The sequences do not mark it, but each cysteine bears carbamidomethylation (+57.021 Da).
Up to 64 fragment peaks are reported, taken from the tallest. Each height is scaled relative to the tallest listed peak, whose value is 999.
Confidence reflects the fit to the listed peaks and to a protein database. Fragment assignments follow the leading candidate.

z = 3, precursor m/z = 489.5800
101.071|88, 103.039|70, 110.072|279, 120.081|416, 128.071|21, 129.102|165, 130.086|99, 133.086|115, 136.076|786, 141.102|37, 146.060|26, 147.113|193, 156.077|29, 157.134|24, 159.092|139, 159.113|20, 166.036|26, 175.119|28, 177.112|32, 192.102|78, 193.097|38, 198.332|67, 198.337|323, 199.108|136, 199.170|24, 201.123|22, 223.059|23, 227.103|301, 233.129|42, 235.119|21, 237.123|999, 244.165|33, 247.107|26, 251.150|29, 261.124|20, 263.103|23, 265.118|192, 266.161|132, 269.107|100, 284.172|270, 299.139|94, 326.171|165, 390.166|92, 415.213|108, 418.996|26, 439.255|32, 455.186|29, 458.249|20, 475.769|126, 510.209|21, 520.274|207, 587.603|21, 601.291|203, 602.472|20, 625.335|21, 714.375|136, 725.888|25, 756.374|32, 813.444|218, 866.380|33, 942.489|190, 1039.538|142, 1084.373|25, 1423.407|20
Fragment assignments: 147.113: y1 +K | 284.172: y2 +H | 415.213: y3 +M | 601.291: y4 +W | 714.375: y5 +L | 813.444: y6 +V | 942.489: y7 +E | 1039.538: y8 +P | 520.274: y8++ | 265.118: b2 +TY | 129.102: y1-H2O | 130.086: y1-NH3 | 266.161: y2-H2O | 247.107: b2-H2O | 237.123: a2 | 199.108: PE-CO internal | 227.103: PE internal | 233.129: YP-CO internal | 261.124: YP internal | 269.107: MH internal | 326.171: PEV internal | 390.166: YPE internal | 439.255: PEVL internal | 455.186: WMH internal | 625.335: PEVLW internal | 756.374: PEVLWM internal | 110.072: H immonium | 136.076: Y immonium | 159.092: W immonium
ID: TYYPEVLWMHK - 0.99
Modifications: none; Molecular formula: C71H99N15O17S; Precursor mass error: +8.0 ppm; Backbone bonds with an ion: 9 of 10; From protein: Zinc finger protein 516 (ZNF516, Q92618); Residues: 769-779; Measured neutral mass: 1465.718 Da; Residues the ladder does not order: T1-Y2

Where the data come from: The sample under study is from Homo sapiens. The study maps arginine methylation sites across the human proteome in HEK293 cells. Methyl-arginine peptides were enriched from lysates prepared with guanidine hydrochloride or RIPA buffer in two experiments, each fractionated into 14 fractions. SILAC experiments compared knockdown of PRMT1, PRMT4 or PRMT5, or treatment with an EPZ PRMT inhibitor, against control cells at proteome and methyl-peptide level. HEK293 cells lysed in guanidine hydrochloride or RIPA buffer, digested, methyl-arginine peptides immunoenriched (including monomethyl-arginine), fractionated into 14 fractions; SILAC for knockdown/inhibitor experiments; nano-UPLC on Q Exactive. Recorded for this sample: strain: HEK293; material: cells; fraction: 03. Enzymatic digestion was performed using trypsin. Method used for fragmentation: HCD.